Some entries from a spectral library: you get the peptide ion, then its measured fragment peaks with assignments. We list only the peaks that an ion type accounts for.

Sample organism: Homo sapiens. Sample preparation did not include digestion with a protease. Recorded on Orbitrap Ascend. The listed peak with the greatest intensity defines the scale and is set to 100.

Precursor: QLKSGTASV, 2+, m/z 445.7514
118.086 25% <y1>
187.108 15% <y2-H2O>
205.118 100% <y2>
214.155 18% <a2>
224.140 12% <b2-H2O>
440.251 9% <b4-NH3>
598.318 11% <b6-NH3>
649.352 48% <y7>
668.373 39% <b7-H2O>
669.361 26% <b7-NH3>
686.384 23% <b7>
755.404 64% <b8-H2O>
762.435 10% <y8>
773.416 42% <b8>
Est. probability: 0.99

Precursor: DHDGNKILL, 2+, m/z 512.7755
110.071 8% <immonium H>
132.102 6% <y1>
225.099 10% <a2>
245.186 34% <y2>
253.093 59% <b2>
325.631 9% <b6-NH3²⁺>
368.120 13% <b3>
539.186 12% <b5>
650.254 6% <b6-NH3>
657.431 7% <y6>
667.280 42% <b6>
762.357 68% <b7-H2O>
772.459 17% <y7>
780.364 71% <b7>
875.438 14% <b8-H2O>
893.451 80% <b8>
909.513 22% <y8>
1024.537 100% <precursor>
Est. probability: 0.99

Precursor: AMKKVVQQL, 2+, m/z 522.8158
175.090 6% <a2>
242.150 8% <y2-H2O>
243.134 6% <y2-NH3>
260.161 4% <y2>
331.180 3% <b3>
370.208 2% <y3-H2O>
371.193 2% <y3-NH3>
459.276 2% <b4>
558.344 4% <b5>
657.414 6% <b6>
714.452 6% <y6>
768.445 3% <b7-NH3>
785.473 9% <b7>
825.525 4% <y7-NH3>
842.552 15% <y7>
896.508 3% <b8-NH3>
913.529 9% <b8>
973.593 6% <y8>
1044.622 100% <precursor>
Est. probability: 0.99

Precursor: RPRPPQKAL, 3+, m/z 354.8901
132.102 17% <y1>
254.161 12% <b2>
393.237 15% <b3-NH3>
451.267 7% <internal PPQK>
704.419 25% <internal PRPPQK>
715.402 11% <b6-NH3>
732.427 16% <b6>
843.494 20% <b7-NH3>
860.521 100% <b7>
903.565 69% <a8>
913.550 42% <b8-H2O>
931.558 52% <b8>
1062.654 59% <precursor>
Est. probability: 0.99